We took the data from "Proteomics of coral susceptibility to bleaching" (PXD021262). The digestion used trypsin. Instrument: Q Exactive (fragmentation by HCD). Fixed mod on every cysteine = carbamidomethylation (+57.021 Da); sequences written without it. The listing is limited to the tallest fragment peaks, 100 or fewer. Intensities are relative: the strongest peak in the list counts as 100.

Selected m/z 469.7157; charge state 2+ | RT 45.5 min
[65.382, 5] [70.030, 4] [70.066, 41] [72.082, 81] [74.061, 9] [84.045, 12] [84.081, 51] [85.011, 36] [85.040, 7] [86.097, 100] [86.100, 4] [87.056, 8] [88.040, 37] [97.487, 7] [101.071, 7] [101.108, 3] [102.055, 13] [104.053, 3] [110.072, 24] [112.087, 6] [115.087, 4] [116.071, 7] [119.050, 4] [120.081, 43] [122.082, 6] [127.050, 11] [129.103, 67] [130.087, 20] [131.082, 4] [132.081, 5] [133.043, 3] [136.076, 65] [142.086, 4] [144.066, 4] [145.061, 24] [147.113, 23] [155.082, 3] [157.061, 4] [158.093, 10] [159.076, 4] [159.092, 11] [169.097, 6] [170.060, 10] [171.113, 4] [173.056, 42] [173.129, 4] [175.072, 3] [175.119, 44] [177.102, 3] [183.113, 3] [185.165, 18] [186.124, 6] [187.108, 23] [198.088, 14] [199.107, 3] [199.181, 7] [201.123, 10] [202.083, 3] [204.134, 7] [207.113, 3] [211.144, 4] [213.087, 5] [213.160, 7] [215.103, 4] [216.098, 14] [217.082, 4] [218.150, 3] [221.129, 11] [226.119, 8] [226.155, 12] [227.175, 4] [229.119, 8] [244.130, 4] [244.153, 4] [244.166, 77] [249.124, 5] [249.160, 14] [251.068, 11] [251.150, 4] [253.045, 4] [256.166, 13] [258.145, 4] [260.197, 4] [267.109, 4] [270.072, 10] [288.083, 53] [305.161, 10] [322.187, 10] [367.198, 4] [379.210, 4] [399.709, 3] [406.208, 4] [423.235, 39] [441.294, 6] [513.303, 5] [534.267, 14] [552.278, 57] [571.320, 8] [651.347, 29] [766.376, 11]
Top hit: DGDVETFR
Reliability: 99%
Not ruled out: -
Modified residues: none | Chemical formula: C39H59N11O16 | Bonds covered: 6 of 7 | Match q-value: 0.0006 | Order not shown by the fragments: D1-G2
Peak annotations:
72.082 → V immonium
74.061 → T immonium
84.045 → E-H2O immonium
88.040 → a1
102.055 → E immonium
112.087 → R-NH3 immonium
120.081 → F immonium
145.061 → a2
158.093 → y1-NH3
173.056 → b2
175.119 → y1
270.072 → b3-H2O
288.083 → b3
305.161 → y2-NH3
322.187 → y2
406.208 → y3-NH3
423.235 → y3
534.267 → y4-H2O
552.278 → y4
651.347 → y5
766.376 → y6